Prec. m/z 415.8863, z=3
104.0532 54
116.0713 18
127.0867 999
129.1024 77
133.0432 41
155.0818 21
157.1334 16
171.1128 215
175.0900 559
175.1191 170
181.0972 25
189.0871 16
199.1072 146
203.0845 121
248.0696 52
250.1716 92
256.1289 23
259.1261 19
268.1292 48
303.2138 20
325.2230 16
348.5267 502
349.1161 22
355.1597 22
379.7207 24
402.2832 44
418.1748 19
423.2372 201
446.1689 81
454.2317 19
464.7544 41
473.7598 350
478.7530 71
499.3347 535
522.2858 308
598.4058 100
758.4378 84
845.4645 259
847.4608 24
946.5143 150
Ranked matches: {"AMPTSC[+57.0215]VPVKR": "very strong, 99%"}
PTMs: carbamidomethylation on C6 | Elemental formula: C52H92N16O15S2 | Precursor error: +0.1 ppm | Intensity explained: 75% | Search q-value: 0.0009 | Observed mass: 1244.637 Da | Specificity: one end was not made by the enzyme
Assignments:
175.1191 → y1
303.2138 → y2
402.2832 → y3
499.3347 → y4
250.1716 → y4^2
598.4058 → y5
758.4378 → y6
379.7207 → y6^2
845.4645 → y7
423.2372 → y7^2
946.5143 → y8
473.7598 → y8^2
522.2858 → y9^2
348.5267 → y9^3
203.0845 → b2
464.7544 → y8-H2O^2
175.0900 → a2
171.1128 → int. PT-CO
181.0972 → int. PT-H2O
189.0871 → int. TS
199.1072 → int. PT
248.0696 → int. SC[+57.0215]
325.2230 → int. PVK
349.1161 → int. TSC[+57.0215]
446.1689 → int. PTSC[+57.0215]
104.0532 → imm. M
133.0432 → imm. C(cam)

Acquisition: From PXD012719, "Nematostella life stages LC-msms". Species of origin: Nematostella vectensis. Peptides were generated by digestion with trypsin. Mass spectrometer Q Exactive, fragmentation HCD.